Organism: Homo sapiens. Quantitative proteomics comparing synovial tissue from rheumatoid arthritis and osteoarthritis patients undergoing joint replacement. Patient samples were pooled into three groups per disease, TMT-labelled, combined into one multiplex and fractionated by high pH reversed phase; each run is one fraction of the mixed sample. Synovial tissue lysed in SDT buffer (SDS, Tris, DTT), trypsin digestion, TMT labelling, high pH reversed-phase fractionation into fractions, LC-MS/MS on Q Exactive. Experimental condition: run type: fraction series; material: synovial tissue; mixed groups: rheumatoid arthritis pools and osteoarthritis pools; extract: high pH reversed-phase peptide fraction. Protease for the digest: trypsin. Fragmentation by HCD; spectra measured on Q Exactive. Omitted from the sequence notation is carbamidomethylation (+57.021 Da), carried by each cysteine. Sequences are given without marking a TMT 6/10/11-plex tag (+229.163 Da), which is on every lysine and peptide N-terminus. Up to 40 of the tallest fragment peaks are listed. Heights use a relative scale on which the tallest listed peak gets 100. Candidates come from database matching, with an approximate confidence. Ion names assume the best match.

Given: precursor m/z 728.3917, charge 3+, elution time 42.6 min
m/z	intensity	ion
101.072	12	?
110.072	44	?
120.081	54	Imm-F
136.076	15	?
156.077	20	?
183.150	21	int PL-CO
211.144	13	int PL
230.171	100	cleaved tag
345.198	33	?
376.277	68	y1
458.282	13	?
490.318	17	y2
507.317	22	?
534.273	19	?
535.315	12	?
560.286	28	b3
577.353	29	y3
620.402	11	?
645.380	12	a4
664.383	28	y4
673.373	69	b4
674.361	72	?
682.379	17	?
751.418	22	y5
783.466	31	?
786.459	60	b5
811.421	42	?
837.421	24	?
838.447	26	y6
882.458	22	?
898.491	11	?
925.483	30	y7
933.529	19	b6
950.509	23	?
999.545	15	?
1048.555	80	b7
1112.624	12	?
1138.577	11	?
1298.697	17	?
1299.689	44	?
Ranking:
#1 ENSLLFDPLSSSSSNK (0.99)
Modified residues: only the fixed ones; Elemental formula: C89[13C]8H157N21[15N]2O33; Share of listed intensity explained: 55%; Backbone bonds with an ion: 12 of 15; Source protein: Aminopeptidase N (ANPEP, P15144); Location: 364-379; Stretches of unproven order: E1-S3, P8-L9